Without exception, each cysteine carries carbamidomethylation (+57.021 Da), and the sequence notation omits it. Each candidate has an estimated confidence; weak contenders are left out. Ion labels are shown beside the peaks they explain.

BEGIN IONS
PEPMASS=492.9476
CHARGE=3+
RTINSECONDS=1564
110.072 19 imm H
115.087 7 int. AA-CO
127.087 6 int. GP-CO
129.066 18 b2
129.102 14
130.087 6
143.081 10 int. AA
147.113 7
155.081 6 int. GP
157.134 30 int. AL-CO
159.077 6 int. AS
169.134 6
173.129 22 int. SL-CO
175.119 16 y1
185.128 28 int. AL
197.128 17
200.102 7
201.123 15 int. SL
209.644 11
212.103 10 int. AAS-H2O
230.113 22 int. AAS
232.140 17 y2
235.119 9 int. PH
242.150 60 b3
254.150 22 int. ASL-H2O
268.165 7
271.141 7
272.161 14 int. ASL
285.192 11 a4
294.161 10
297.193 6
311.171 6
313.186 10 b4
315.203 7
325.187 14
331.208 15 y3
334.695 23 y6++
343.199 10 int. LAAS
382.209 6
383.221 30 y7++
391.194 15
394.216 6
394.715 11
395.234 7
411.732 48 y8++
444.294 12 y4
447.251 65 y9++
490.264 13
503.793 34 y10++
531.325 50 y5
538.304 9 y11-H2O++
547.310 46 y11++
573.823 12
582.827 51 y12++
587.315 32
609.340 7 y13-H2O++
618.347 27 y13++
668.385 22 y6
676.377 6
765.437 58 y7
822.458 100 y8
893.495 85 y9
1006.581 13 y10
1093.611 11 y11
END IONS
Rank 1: GALAASLAGPHSIVGR
Conf.: 0.99
Competing matches: none
Modifications: none | Chemical formula: C64H109N21O19 | Matched intensity: 82% | Cleavages seen: 14 of 15 | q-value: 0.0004 | Residues the ladder does not order: G1-A2

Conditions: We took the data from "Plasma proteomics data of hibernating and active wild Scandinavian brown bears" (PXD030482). The sample was obtained from Ursus arctos arctos. Digestion was done with trypsin. The measurements used Q Exactive HF as the mass spectrometer and HCD for fragmentation.